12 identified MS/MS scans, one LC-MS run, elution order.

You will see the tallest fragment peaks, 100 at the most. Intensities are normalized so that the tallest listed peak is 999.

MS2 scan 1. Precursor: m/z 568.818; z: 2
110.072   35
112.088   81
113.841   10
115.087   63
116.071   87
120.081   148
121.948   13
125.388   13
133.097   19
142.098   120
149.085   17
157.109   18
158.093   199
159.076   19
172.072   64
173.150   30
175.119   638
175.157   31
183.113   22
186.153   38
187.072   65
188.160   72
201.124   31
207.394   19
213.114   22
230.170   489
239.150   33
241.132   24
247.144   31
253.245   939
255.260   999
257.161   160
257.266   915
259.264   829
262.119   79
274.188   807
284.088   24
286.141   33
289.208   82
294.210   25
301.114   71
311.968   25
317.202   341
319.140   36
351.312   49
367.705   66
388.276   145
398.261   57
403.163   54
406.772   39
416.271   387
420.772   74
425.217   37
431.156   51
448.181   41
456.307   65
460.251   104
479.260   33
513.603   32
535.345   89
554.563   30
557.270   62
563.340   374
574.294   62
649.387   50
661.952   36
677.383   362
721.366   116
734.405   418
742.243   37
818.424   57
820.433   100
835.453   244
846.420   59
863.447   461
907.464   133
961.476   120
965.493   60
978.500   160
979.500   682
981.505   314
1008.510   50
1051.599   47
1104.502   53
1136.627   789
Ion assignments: y1 +R at 175.119 | y2 +V at 274.188 | y4 +GE at 460.251 | y5 +N at 574.294 | y6 +F at 721.366 | y7 +V at 820.433 | b1 +[TMT6plex]-S at 317.202 | b2 +V at 416.271 | b3 +F at 563.340 | b4 +N at 677.383 | b5 +G at 734.405 | b6 +E at 863.447 | y1-H2O at 157.109 | y1-NH3 at 158.093 | y2-NH3 at 257.161 | y5-NH3 at 557.270 | b2-H2O at 398.261 | b6-NH3 at 846.420 | a1 at 289.208 | a2 at 388.276 | a3 at 535.345 | a4 at 649.387 | a6 at 835.453 | prec at 1136.627 | internal GEV at 286.141 | internal NGE at 301.114 | internal FNG at 319.140 | internal FNGE at 448.181 | Imm-R-NH3 at 112.088 | Imm-F at 120.081 | cleaved tag at 230.170
Proposed peptides: {"[TMT6plex]-SVFNGEVR": 0.99}

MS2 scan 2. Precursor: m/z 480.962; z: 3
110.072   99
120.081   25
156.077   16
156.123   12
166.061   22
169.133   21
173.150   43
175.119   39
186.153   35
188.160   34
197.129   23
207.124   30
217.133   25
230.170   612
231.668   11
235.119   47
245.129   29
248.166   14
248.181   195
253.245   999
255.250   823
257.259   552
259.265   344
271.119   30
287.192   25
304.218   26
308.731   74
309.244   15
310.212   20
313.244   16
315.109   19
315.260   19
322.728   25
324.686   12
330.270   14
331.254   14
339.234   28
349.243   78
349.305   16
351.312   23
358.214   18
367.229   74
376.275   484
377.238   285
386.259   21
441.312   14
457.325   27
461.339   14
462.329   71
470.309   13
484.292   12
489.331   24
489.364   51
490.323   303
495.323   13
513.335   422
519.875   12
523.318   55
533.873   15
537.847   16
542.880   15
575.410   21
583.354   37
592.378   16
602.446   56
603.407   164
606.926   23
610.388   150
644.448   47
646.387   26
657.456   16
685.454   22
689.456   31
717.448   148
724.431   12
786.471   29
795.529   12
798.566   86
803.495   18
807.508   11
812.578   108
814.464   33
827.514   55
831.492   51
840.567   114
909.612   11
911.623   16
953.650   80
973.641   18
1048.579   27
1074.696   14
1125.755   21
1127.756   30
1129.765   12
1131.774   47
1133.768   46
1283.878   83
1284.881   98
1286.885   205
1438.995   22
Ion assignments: y1 +K[TMT6plex] at 376.275 | y2 +H at 513.335 | y3 +P at 610.388 | y4 +N at 724.431 | b1 +[TMT6plex]-F at 377.238 | b2 +I at 490.323 | b3 +L at 603.407 | b4 +N at 717.448 | b5 +N at 831.492 | y2-H2O at 495.323 | y3-H2O at 592.378 | b5-NH3 at 814.464 | b7-NH3 at 1048.579 | a1 at 349.243 | a2 at 462.329 | a3 at 575.410 | a4 at 689.456 | a5 at 803.495 | Imm-H at 110.072 | Imm-F at 120.081 | cleaved tag at 230.170
Proposed peptides: {"[TMT6plex]-FILNNPHK[TMT6plex]": 0.99}
Probably co-isolated: [TMT6plex]-GK[TMT6plex]PVLLK[TMT6plex] (3+, m/z 481.34): y3 at 602.446 | b2 at 644.448 | y5 at 798.566 | b4 at 840.567 | b5 at 953.650

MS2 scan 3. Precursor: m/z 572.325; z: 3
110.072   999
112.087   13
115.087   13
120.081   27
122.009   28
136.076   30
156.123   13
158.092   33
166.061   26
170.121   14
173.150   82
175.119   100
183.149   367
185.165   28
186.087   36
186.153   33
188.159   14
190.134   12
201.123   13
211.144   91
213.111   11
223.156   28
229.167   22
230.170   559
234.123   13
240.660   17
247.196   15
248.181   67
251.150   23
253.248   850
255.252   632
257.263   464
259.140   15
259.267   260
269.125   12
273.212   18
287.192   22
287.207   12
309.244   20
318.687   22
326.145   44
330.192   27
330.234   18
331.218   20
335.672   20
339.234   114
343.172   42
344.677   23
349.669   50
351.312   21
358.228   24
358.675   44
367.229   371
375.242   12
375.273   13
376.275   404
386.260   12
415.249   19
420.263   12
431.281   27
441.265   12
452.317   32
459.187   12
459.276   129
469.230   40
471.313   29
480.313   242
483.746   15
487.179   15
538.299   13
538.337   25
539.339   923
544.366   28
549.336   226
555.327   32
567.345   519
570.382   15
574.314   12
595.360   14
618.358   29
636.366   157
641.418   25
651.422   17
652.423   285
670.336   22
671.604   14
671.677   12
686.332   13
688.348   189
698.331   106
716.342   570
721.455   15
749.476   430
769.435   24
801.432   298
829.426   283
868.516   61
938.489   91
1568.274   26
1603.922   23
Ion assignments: y1 +K[+229.1629] at 376.275 | y2 +Y at 539.339 | y3 +I at 652.423 | y4 +P at 749.476 | y4(2+) at 375.242 | b1 +[+229.1629]-H at 367.229 | b2 +L at 480.313 | b2(2+) at 240.660 | b3 +S at 567.345 | b4 +C[+45.9877] at 716.342 | b4(2+) at 358.675 | b5 +L at 829.426 | b6(2+) +H at 483.746 | b3-H2O at 549.336 | b4-H2O at 698.331 | b4-H2O(2+) at 349.669 | a1 at 339.234 | a2 at 452.317 | a4 at 688.348 | a5 at 801.432 | internal PI-CO at 183.149 | internal LS at 201.123 | internal PI at 211.144 | internal LH-CO at 223.156 | internal LH at 251.150 | internal SC[+45.9877]LH at 487.179 | Imm-H at 110.072 | Imm-Y at 136.076 | cleaved tag at 230.170
Proposed peptides: {"[+229.1629]-HLSC[+45.9877]LHPIYK[+229.1629]": 0.90}

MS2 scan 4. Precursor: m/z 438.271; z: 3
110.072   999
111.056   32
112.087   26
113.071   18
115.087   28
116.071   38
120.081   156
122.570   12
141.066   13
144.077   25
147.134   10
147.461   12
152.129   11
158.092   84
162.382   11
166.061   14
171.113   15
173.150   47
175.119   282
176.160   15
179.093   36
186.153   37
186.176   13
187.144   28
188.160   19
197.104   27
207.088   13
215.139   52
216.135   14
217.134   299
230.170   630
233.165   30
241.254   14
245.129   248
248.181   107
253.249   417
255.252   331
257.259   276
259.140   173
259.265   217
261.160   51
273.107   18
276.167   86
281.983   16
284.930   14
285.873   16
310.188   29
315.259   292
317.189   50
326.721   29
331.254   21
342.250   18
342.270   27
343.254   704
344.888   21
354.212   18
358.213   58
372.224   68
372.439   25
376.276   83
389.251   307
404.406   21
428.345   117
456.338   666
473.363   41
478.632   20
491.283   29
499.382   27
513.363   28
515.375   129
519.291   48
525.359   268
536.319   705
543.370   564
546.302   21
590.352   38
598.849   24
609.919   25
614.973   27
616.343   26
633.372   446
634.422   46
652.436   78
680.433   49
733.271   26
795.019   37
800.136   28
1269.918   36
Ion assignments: y1 +R at 175.119 | y2 +T at 276.167 | y3 +L at 389.251 | y4 +F at 536.319 | y5 +P at 633.372 | y5(2+) at 317.189 | b1 +[TMT6plex]-L at 343.254 | b2 +L at 456.338 | b3 +S at 543.370 | b4 +H at 680.433 | y1-NH3 at 158.092 | y2-NH3 at 259.140 | y3-NH3 at 372.224 | y4-NH3 at 519.291 | y5-NH3 at 616.343 | b3-H2O at 525.359 | a1 at 315.259 | a2 at 428.345 | a3 at 515.375 | a4 at 652.436 | internal LT-CO at 187.144 | internal LT at 215.139 | internal PF-CO at 217.134 | internal FL-CO at 233.165 | internal PF at 245.129 | internal FL at 261.160 | internal PFL at 358.213 | Imm-H at 110.072 | Imm-R-NH3 at 112.087 | Imm-F at 120.081 | cleaved tag at 230.170
Proposed peptides: {"[TMT6plex]-LLSHPFLTR": 0.99}

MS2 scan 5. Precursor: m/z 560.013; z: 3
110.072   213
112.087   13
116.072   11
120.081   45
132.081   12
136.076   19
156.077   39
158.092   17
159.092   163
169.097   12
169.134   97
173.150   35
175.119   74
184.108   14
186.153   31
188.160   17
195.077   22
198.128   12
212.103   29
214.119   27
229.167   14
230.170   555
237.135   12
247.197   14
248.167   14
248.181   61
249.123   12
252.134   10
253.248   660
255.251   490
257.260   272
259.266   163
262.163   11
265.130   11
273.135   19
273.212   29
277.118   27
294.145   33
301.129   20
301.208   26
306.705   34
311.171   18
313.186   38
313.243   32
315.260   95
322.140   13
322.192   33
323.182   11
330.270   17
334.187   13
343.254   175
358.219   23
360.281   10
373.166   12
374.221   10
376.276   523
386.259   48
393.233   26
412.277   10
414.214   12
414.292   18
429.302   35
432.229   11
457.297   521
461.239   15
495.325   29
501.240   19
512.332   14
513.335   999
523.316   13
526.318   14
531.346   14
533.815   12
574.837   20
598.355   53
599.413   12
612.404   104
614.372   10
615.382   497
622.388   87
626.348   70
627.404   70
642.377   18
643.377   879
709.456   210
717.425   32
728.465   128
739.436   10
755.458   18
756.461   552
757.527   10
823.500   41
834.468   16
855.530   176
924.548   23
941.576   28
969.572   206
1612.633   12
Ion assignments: y1 +K[TMT6plex] at 376.276 | y2 +H at 513.335 | y3 +V at 612.404 | y3(2+) at 306.705 | y4 +P at 709.456 | y5 +N at 823.500 | b1 +[TMT6plex]-I at 343.254 | b2 +N at 457.297 | b3 +W at 643.377 | b4 +L at 756.461 | b5 +V at 855.530 | b6 +N at 969.572 | y2-H2O at 495.325 | b3-NH3 at 626.348 | b4-NH3 at 739.436 | a1 at 315.260 | a2 at 429.302 | a3 at 615.382 | a4 at 728.465 | a6 at 941.576 | internal NP-CO at 184.108 | internal NP at 212.103 | internal VN at 214.119 | internal VH at 237.135 | internal NW-CO at 273.135 | internal NW at 301.129 | internal VNP at 311.171 | internal PVH at 334.187 | internal NWL at 414.214 | Imm-H at 110.072 | Imm-W at 159.092 | cleaved tag at 230.170
Proposed peptides: {"[TMT6plex]-INWLVNPVHK[TMT6plex]": 0.99}

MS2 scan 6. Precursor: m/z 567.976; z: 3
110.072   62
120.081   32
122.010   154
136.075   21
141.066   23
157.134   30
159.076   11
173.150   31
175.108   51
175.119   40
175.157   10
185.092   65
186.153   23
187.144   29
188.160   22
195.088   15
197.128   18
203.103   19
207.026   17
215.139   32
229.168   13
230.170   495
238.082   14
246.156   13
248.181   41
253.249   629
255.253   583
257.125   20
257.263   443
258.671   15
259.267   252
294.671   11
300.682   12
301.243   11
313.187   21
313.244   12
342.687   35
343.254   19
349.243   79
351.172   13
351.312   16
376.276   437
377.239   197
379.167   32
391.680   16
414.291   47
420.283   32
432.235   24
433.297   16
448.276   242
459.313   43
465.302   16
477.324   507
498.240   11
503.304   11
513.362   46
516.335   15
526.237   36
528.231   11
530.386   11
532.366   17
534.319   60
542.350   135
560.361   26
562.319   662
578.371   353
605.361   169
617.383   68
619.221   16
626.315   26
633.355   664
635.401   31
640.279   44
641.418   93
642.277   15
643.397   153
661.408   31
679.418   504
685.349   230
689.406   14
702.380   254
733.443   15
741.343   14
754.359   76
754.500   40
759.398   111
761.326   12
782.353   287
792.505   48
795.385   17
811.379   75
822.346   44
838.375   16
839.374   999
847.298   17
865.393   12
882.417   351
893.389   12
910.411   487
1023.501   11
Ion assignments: y1 +K[+229.1629] at 376.276 | y2 +T at 477.324 | y3 +T at 578.371 | y4 +T at 679.418 | y5 +I at 792.505 | b1 +[+229.1629]-F at 377.239 | b2 +A at 448.276 | b3 +N at 562.319 | b4 +A at 633.355 | b5 +C[+45.9877] at 782.353 | b6 +G at 839.374 | b7 +A at 910.411 | b8 +I at 1023.501 | y2-H2O at 459.313 | y3-H2O at 560.361 | y4-H2O at 661.408 | b6-NH3 at 822.346 | b7-NH3 at 893.389 | a1 at 349.243 | a2 at 420.283 | a3 at 534.319 | a4 at 605.361 | a5 at 754.359 | a6 at 811.379 | a7 at 882.417 | internal TT-CO at 175.108 | internal TT-H2O at 185.092 | internal IT-CO at 187.144 | internal IT-H2O at 197.128 | internal TT at 203.103 | internal C[+45.9877]G at 207.026 | internal IT at 215.139 | internal ANA at 257.125 | Imm-F at 120.081 | cleaved tag at 230.170
Proposed peptides: {"[+229.1629]-FANAC[+45.9877]GAITTTK[+229.1629]": 0.90}

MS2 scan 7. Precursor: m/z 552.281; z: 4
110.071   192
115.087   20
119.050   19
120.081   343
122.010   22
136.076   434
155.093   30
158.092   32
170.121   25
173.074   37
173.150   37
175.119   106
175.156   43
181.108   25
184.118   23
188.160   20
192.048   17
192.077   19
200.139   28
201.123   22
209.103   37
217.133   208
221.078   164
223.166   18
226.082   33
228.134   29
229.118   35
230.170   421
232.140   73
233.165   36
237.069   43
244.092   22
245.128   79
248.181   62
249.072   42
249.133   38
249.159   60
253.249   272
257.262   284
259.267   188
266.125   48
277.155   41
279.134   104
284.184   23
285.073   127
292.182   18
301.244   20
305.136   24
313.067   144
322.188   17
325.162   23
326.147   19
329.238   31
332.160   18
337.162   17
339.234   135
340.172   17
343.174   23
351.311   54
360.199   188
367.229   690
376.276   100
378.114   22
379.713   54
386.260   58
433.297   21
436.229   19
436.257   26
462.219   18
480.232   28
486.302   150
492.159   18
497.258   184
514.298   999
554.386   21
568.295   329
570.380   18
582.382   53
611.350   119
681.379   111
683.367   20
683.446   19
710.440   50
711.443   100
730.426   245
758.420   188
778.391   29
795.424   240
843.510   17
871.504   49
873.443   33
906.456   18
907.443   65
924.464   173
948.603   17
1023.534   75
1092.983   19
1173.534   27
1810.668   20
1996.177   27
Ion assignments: y1 +R at 175.119 | y2 +G at 232.140 | y3 +Q at 360.199 | y4 +H at 497.258 | y4(2+) at 249.133 | y5 +A at 568.295 | y6 +L at 681.379 | y7 +N at 795.424 | y8 +E at 924.464 | y9 +V at 1023.534 | b1 +[+229.1629]-H at 367.229 | b1(2+) at 184.118 | b2 +F at 514.298 | b3 +P at 611.350 | b4 +F at 758.420 | b4(2+) at 379.713 | b5 +I at 871.504 | b5(2+) at 436.257 | y1-NH3 at 158.092 | y3-NH3 at 343.174 | y4-NH3 at 480.232 | y7-NH3 at 778.391 | y8-H2O at 906.456 | y8-NH3 at 907.443 | a1 at 339.234 | a2 at 486.302 | a4 at 730.426 | a5 at 843.510 | internal AH-CO at 181.108 | internal NL-CO at 200.139 | internal VE-CO at 201.123 | internal AH at 209.103 | internal FP-CO at 217.133 | internal C[+45.9877]V-CO at 221.078 | internal EN-H2O at 226.082 | internal NL at 228.134 | internal VE at 229.118 | internal EN at 244.092 | internal FP at 245.128 | internal C[+45.9877]V at 249.072 | internal IY-CO at 249.159 | internal HQ at 266.125 | internal IY at 277.155 | internal YC[+45.9877]-CO at 285.073 | internal YC[+45.9877] at 313.067 | internal LAH at 322.188 | internal AHQ at 337.162 | internal C[+45.9877]VE at 378.114 | internal NLAH at 436.229 | internal C[+45.9877]VEN at 492.159 | Imm-H at 110.071 | Imm-F at 120.081 | Imm-Y at 136.076 | cleaved tag at 230.170
Proposed peptides: {"[+229.1629]-HFPFIYC[+45.9877]VENLAHQGR": 0.90}

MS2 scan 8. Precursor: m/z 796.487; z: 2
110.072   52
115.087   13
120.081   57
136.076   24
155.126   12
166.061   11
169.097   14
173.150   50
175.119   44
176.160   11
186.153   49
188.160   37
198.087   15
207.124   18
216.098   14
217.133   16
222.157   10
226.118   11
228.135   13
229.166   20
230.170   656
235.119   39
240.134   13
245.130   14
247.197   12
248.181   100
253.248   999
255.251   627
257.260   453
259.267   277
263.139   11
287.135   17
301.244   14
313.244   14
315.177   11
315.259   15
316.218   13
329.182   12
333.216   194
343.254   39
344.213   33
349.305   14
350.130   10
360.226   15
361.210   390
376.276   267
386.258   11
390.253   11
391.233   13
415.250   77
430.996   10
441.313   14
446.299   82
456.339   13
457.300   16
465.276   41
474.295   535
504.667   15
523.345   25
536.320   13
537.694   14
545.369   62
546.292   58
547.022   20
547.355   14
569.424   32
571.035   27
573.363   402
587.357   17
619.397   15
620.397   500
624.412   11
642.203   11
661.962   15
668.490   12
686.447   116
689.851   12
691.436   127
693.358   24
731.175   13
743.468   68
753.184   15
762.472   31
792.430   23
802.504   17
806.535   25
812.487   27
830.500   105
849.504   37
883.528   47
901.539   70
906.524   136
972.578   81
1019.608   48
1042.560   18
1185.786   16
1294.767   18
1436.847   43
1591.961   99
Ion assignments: y1 +K[TMT6plex] at 376.276 | y2 +F at 523.345 | y3 +P at 620.397 | y4 +A at 691.436 | y5 +A at 762.472 | y6 +S at 849.504 | y7 +G at 906.524 | y8 +I at 1019.608 | b1 +[TMT6plex]-M at 361.210 | b2 +L at 474.295 | b3 +V at 573.363 | b4 +I at 686.447 | b5 +G at 743.468 | b6 +S at 830.500 | b7 +A at 901.539 | b8 +A at 972.578 | b6-H2O at 812.487 | b7-H2O at 883.528 | a1 at 333.216 | a2 at 446.299 | a3 at 545.369 | a6 at 802.504 | prec at 1591.961 | internal AP at 169.097 | internal GSA-H2O at 198.087 | internal GSA at 216.098 | internal PF-CO at 217.133 | internal AAP at 240.134 | internal PF at 245.130 | internal GSAA at 287.135 | internal IGSA at 329.182 | Imm-F at 120.081 | cleaved tag at 230.170
Proposed peptides: {"[TMT6plex]-MLVIGSAAPFK[TMT6plex]": 0.99}

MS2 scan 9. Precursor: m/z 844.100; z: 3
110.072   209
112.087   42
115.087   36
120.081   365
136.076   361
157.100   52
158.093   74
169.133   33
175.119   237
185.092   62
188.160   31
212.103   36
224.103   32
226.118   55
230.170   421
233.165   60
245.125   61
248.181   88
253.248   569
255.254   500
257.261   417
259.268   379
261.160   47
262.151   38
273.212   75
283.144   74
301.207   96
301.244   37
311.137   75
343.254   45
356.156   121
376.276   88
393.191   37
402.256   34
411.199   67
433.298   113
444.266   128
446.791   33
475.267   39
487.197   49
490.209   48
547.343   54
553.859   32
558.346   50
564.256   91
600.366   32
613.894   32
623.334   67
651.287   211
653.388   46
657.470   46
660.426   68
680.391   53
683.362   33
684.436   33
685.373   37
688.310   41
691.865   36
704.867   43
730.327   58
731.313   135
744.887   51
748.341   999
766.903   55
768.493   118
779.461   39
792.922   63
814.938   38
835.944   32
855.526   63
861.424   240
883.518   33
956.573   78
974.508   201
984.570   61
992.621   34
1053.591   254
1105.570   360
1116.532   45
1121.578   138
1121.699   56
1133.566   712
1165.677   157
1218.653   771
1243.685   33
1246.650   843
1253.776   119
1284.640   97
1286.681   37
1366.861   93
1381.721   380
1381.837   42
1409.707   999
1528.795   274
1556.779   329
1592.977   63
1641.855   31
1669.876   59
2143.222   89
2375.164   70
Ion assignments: y1 +R at 175.119 | y2 +S at 262.151 | y3 +M at 393.191 | y5 +GN at 564.256 | y6 +S at 651.287 | y7 +P at 748.341 | y8 +L at 861.424 | y9 +L at 974.508 | y10 +F at 1121.578 | y11 +Y at 1284.640 | b2 +[+229.1629]-VD at 444.266 | b3 +R at 600.366 | b6 +PVS at 883.518 | b7 +T at 984.570 | b8 +C[+45.9877] at 1133.566 | b9 +I at 1246.650 | b10 +Y at 1409.707 | b11 +F at 1556.779 | b12 +L at 1669.876 | y1-NH3 at 158.093 | y2-NH3 at 245.125 | y4-NH3 at 490.209 | y7-H2O at 730.327 | y7-NH3 at 731.313 | b4-NH3 at 680.391 | b5-NH3 at 779.461 | b8-NH3 at 1116.532 | a1 at 301.244 | a6 at 855.526 | a7 at 956.573 | a8 at 1105.570 | a9 at 1218.653 | a10 at 1381.721 | a11 at 1528.795 | internal PS at 185.092 | internal FL-CO at 233.165 | internal FL at 261.160 | internal YF-CO at 283.144 | internal YF at 311.137 | internal PSGN at 356.156 | internal PSGNM at 487.197 | Imm-R-NH3 at 112.087 | Imm-F at 120.081 | Imm-Y at 136.076 | cleaved tag at 230.170
Proposed peptides: {"[+229.1629]-VDRPVSTC[+45.9877]IYFLLPSGNMSR": 0.90}

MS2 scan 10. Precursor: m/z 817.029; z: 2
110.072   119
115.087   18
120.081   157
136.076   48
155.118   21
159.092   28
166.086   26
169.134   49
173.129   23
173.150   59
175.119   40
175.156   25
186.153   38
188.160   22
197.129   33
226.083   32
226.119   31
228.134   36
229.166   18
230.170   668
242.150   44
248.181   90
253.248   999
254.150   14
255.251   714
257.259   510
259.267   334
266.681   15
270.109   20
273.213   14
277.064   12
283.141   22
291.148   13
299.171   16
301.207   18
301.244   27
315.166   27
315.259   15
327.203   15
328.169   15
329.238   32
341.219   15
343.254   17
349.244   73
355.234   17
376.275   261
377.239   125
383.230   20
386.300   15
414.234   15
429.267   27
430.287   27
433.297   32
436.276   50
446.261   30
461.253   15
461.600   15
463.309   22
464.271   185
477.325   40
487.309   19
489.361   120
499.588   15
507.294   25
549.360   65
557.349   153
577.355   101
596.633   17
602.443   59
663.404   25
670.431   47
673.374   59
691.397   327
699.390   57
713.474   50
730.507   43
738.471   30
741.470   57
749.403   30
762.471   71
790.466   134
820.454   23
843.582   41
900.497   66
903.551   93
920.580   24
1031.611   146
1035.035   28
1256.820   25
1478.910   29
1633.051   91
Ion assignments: y1 +K[TMT6plex] at 376.275 | y2 +L at 489.361 | y3 +L at 602.443 | y4 +Q at 730.507 | y5 +L at 843.582 | y9 at 1256.820 | b1 +[TMT6plex]-F at 377.239 | b2 +S at 464.271 | b3 +I at 577.355 | b4 +N at 691.397 | b5 +V at 790.466 | b6 +L at 903.551 | b7 +Q at 1031.611 | y4-NH3 at 713.474 | b2-H2O at 446.261 | a1 at 349.244 | a2 at 436.276 | a3 at 549.360 | a4 at 663.404 | a5 at 762.471 | prec at 1633.051 | internal SIN at 315.166 | internal INV at 327.203 | internal VLQ at 341.219 | internal LQL at 355.234 | internal SINV at 414.234 | Imm-F at 120.081 | cleaved tag at 230.170
Proposed peptides: {"[TMT6plex]-FSINVLQLLK[TMT6plex]": 0.99}

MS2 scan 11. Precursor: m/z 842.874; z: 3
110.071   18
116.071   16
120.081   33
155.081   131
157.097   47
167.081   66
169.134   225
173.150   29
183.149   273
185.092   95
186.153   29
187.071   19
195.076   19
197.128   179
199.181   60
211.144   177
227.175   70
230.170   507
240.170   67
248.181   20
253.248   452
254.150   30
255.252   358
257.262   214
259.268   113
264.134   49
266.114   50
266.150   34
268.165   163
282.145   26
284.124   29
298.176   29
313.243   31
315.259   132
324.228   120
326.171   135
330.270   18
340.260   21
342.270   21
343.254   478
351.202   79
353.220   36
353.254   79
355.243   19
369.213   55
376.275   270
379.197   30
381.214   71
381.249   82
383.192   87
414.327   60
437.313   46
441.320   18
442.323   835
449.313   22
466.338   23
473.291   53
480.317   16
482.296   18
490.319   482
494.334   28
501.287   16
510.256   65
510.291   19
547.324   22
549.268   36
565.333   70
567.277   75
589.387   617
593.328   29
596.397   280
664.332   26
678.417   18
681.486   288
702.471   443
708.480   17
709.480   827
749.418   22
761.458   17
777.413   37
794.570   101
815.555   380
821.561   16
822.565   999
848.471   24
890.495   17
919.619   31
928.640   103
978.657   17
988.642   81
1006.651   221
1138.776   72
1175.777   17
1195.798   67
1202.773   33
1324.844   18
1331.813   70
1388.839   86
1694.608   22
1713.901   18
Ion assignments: y1 +K[TMT6plex] at 376.275 | y2 +N at 490.319 | y3 +V at 589.387 | y4 +I at 702.471 | y5 +L at 815.555 | y6 +I at 928.640 | y8 +PI at 1138.776 | y9 +G at 1195.798 | y10 +E at 1324.844 | b1 +[TMT6plex]-I at 343.254 | b2 +V at 442.323 | b4 +PG at 596.397 | b5 +L at 709.480 | b6 +L at 822.565 | b7 +P at 919.619 | b8 +S at 1006.651 | b10 +PV at 1202.773 | b11 +E at 1331.813 | b12 +G at 1388.839 | y2-NH3 at 473.291 | b8-H2O at 988.642 | a1 at 315.259 | a2 at 414.327 | a5 at 681.486 | a6 at 794.570 | a8 at 978.657 | internal PG at 155.081 | internal PS-CO at 157.097 | internal PS-H2O at 167.081 | internal VP-CO at 169.134 | internal LP-CO at 183.149 | internal PS at 185.092 | internal EG at 187.071 | internal VP at 197.128 | internal LL-CO at 199.181 | internal LP at 211.144 | internal LL at 227.175 | internal VPG at 254.150 | internal PSP-H2O at 264.134 | internal EGP-H2O at 266.114 | internal PGL at 268.165 | internal PSP at 282.145 | internal EGP at 284.124 | internal LPS at 298.176 | internal LLP at 324.228 | internal PVE at 326.171 | internal IIL at 340.260 | internal PSPV at 381.214 | internal PGLL at 381.249 | internal PVEG at 383.192 | internal PIIL at 437.313 | internal PSPVE at 510.256 | internal PGLLPS at 565.333 | internal PSPVEG at 567.277 | internal PVEGPI at 593.328 | cleaved tag at 230.170
Proposed peptides: {"[TMT6plex]-IVPGLLPSPVEGPIILIVNK[TMT6plex]": 0.99}

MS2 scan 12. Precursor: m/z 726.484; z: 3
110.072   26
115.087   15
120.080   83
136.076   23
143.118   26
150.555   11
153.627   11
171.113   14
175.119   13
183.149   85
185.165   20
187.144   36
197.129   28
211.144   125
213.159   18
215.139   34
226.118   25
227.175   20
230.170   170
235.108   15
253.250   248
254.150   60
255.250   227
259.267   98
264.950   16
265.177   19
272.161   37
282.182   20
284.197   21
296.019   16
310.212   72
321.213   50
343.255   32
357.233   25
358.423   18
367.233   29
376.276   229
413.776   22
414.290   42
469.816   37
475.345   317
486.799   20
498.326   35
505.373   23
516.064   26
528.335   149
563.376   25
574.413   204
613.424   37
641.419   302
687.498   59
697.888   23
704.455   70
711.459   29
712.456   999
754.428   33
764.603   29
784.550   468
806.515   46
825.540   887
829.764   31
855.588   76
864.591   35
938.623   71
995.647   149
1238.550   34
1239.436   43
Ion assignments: y1 +K[TMT6plex] at 376.276 | y2 +V at 475.345 | y3 +V at 574.413 | y4 +L at 687.498 | y5 +P at 784.550 | y6 +A at 855.588 | b1 +[TMT6plex]-I at 343.255 | b2 +A at 414.290 | b3 +N at 528.335 | b4 +L at 641.419 | b5 +A at 712.456 | b6 +L at 825.540 | b7 +L at 938.623 | b8 +G at 995.647 | a4 at 613.424 | internal LG-CO at 143.118 | internal LG at 171.113 | internal PL-CO at 183.149 | internal LV-CO at 185.165 | internal LT-CO at 187.144 | internal LT-H2O at 197.129 | internal PL at 211.144 | internal LV at 213.159 | internal LT at 215.139 | internal LL at 227.175 | internal GLT-H2O at 254.150 | internal GLT at 272.161 | internal LAP at 282.182 | internal LLG at 284.197 | internal PLV at 310.212 | cleaved tag at 230.170
Proposed peptides: {"[TMT6plex]-IANLALLGLTLAPLVVK[TMT6plex]": 0.99}

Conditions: The sample under study is from Lathyrus oleraceus subsp. oleraceus. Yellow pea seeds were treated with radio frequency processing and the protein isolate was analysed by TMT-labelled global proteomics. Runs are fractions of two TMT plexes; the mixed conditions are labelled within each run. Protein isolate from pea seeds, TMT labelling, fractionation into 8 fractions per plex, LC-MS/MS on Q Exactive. The sample: material: seed protein isolate. Digestion: trypsin. The mass spectrometer used for acquisition was Q Exactive.